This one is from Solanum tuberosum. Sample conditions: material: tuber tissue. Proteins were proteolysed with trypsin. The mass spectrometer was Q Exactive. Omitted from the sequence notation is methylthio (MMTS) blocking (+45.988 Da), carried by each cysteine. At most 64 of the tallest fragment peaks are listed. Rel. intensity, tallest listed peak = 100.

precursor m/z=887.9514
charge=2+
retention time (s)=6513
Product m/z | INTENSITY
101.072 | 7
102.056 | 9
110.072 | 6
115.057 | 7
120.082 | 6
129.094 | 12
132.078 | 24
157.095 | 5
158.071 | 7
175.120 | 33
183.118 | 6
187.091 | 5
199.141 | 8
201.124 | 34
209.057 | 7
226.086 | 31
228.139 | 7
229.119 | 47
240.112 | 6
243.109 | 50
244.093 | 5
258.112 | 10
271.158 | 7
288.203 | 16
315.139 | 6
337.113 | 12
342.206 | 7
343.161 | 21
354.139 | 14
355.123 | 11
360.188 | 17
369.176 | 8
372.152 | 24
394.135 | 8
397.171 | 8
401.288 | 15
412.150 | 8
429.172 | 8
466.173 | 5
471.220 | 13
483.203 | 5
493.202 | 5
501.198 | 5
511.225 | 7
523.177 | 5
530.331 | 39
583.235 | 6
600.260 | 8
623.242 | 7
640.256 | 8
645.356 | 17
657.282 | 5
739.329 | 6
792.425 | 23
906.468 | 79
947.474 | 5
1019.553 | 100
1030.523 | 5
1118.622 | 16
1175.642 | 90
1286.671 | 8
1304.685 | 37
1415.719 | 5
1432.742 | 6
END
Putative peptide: VENQEGVINFDEILR [0.99]
Molecular formula: C77H123N21O27
Calculated monoisotopic mass: 1773.8897 Da
Precursor mass error: -0.8 ppm
Share of listed intensity explained: 73%
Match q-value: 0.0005
Fragment ions:
101.072: immonium Q
102.056: immonium E
120.082: immonium F
175.120: y1
201.124: a2
229.119: b2
243.109: int NQ
244.093: int EN
288.203: y2
343.161: b3
354.139: int ENQ-H2O
372.152: int ENQ
401.288: y3
429.172: int NQEG
471.220: b4
501.198: int ENQE
530.331: y4
583.235: b5-NH3
600.260: b5
640.256: b6-NH3
645.356: y5
657.282: b6
739.329: b7-NH3
792.425: y6
906.468: y7
1019.553: y8
1118.622: y9
1175.642: y10
1286.671: y11-H2O
1304.685: y11
1415.719: y12-NH3
1432.742: y12